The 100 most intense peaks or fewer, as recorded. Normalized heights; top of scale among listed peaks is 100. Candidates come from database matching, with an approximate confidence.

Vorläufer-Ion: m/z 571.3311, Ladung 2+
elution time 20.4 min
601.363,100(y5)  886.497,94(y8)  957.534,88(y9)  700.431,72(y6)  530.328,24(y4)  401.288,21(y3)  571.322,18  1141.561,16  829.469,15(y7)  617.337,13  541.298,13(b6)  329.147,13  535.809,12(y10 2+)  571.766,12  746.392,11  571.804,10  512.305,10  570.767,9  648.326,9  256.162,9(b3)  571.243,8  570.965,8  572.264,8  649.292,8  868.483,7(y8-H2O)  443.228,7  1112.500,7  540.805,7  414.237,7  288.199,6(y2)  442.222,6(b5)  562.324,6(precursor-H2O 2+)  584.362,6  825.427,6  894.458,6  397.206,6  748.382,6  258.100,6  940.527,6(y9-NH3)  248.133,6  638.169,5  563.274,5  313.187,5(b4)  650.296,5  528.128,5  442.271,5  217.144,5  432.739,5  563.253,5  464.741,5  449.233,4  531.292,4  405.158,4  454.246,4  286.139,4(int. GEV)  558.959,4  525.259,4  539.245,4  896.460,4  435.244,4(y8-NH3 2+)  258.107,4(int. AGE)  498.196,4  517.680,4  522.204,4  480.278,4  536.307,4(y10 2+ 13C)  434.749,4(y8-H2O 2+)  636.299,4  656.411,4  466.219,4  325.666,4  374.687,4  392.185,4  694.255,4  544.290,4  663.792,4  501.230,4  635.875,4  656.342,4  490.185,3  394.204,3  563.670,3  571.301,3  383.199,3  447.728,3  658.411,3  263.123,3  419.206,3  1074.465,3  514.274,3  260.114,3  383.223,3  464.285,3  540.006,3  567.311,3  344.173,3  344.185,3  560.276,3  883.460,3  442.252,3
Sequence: ALAGEVAELIR, 0.99
PTMs: none
Molecular formula: C50H88N14O16
Theoretical neutral mass: 1140.6503 Da
Backbone bonds with an ion: 9 of 10
Protein match: Glucosamine-6-phosphate deaminase (nagB, B2UN29)

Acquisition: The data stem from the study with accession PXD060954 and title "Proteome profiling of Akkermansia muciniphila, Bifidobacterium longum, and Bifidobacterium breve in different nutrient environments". Material from Akkermansia muciniphila ATCC BAA-835 was analysed. The study asks how glycans shape growth and protein expression of Akkermansia muciniphila, Bifidobacterium breve and Bifidobacterium longum in monoculture and pairwise co-culture. Cultures were grown anaerobically for 24 h in BHI base medium alone or with glucose + N-acetylglucosamine, mucin or arabinoxylan, with three biological replicates each, and analysed by label-free proteomics. Experimental condition: strain: ATCC BAA-835; treatment: monoculture; medium: BHI base medium; material: cell pellet; time: 24 h. Proteins were subjected to digestion with trypsin. The instrument in this experiment was timsTOF Pro.